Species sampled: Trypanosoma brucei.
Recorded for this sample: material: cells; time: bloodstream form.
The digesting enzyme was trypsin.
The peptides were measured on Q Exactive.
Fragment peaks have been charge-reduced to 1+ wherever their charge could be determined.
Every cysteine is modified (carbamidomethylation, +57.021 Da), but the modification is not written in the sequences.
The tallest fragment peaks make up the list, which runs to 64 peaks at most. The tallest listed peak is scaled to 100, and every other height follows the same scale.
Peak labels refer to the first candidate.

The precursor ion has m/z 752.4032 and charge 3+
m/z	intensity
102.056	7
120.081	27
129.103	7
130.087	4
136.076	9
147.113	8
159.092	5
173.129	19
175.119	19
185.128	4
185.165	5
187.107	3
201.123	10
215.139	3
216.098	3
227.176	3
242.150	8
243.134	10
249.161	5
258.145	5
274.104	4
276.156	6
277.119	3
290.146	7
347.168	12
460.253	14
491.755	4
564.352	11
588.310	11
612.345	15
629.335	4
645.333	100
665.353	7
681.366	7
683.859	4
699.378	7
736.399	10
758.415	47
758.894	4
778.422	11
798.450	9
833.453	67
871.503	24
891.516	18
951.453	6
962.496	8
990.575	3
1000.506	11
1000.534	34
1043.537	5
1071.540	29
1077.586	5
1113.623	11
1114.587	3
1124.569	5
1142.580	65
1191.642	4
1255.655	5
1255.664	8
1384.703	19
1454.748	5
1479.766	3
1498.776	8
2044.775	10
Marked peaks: {"175.119": "y1 +R", "290.146": "y2 +D", "347.168": "y3 +G", "460.253": "y4 +I", "588.310": "y5 +Q", "645.333": "y6 +G", "758.415": "y7 +L", "871.503": "y8 +L", "1000.534": "y9 +E", "1113.623": "y10 +L", "612.345": "b6", "699.378": "b7 +S", "798.450": "b8 +V", "1000.506": "b10 +SD", "1071.540": "b11 +A", "1142.580": "b12 +A", "1255.664": "b13 +L", "1384.703": "b14 +E", "681.366": "b7-H2O", "491.755": "b10-H2O++", "1124.569": "b12-H2O", "683.859": "b14-H2O++", "1479.766": "b15-H2O", "1114.587": "a12", "185.128": "int AL", "187.107": "int VS", "215.139": "int LE-CO", "227.176": "int LL", "242.150": "int QI", "243.134": "int LE", "274.104": "int SDA", "102.056": "imm(E)"}
Shortlist:
- ARVEGVSVSDAALELLGQIGDR (99%)
Molecular formula: C95H163N29O34; Error: -1.8 ppm; Share of listed intensity explained: 62%; Bonds covered: 15 of 21; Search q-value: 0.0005; Species: Trypanosoma brucei; Measured neutral mass: 2254.188 Da